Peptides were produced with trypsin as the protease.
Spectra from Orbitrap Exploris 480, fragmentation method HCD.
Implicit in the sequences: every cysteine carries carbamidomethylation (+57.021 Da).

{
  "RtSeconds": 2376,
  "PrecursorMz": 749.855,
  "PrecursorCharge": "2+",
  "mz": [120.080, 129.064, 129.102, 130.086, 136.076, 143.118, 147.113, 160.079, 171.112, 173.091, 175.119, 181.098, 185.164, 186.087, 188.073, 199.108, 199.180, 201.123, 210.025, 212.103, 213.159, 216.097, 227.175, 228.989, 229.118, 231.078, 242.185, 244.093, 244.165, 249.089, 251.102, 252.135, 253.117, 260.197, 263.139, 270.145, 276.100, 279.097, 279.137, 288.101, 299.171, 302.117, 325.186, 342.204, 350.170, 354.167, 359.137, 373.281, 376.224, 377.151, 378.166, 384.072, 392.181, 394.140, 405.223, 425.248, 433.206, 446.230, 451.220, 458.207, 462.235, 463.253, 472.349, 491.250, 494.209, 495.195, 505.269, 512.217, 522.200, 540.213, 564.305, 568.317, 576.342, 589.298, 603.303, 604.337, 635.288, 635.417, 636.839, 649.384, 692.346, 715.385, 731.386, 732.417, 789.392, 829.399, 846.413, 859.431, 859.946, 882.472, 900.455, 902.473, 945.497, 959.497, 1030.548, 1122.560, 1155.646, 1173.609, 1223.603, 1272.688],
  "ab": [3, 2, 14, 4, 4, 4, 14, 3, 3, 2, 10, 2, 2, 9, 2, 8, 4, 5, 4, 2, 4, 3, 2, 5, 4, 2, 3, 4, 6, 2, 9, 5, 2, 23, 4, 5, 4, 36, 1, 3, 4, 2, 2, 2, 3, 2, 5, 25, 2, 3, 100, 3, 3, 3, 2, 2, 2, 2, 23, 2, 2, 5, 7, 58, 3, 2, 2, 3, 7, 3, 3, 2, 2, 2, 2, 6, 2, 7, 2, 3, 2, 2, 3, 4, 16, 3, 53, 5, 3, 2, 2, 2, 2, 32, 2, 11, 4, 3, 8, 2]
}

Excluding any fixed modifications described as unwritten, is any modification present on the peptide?
Affirmative: oxidation on M3.

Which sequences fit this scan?
AGM(ox)TYIGPSAEVMR, probability 0.99

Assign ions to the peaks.
b2 129.064
Imm-Y 136.076
y1 175.119
b3-CH4SO 212.103
b3 276.100
b4-H2O 359.137
b4 377.151
y3 405.223
a5 512.217
b5-H2O 522.200
b5 540.213
b6-CH4SO 589.298
y11-H2O 2+ 603.303
b6-H2O 635.288
y6 692.346
y7 789.392
y8-NH3 829.399
y8 846.413
y9 959.497
y10 1122.560
y11 1223.603

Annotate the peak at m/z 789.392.
It is y7 at m/z 789.392: the last 7 residues (PSAEVMR), charge 1+.

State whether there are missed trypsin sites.
No missed sites.

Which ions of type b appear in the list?
b2, b3, b4 and b5.